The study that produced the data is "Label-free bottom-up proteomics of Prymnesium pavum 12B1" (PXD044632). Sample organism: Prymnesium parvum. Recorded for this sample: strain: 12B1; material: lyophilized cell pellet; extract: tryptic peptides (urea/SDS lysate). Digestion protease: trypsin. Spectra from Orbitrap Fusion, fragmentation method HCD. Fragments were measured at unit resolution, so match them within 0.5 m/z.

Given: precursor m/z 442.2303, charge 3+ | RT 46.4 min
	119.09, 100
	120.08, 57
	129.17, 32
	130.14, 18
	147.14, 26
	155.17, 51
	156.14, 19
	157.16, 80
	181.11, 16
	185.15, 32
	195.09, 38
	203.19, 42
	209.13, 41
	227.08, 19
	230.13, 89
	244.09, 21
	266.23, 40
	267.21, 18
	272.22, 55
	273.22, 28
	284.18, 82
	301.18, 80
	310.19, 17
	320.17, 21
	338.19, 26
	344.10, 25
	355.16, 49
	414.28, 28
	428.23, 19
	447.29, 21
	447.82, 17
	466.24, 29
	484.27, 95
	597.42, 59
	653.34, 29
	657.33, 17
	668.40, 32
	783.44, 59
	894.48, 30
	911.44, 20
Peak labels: y1 +K = 147.14, y2 +H = 284.18, y3 +A = 355.16, y4 +E = 484.27, y5 +I = 597.42, y6 +A = 668.40, y7 +D = 783.44, y8 +Q = 911.44, b2 +TQ = 230.13, b3 +A = 301.18, b4 +L = 414.28, b6 +QD = 657.33, y1-18 = 129.17, y2-18 = 266.23, y3-17 = 338.19, y4-18 = 466.24, y8-17 = 894.48, y8-18^2+ = 447.29, b6-18^2+ = 320.17
Putative IDs:
- TQALQDAIEAHK - 0.99
Error: -6.9 ppm; Explained intensity: 53%; Bond coverage: 10 of 11; Protein's organism: Prymnesium parvum; Observed mass: 1323.669 Da; Residues whose order the peaks leave open: T1-Q2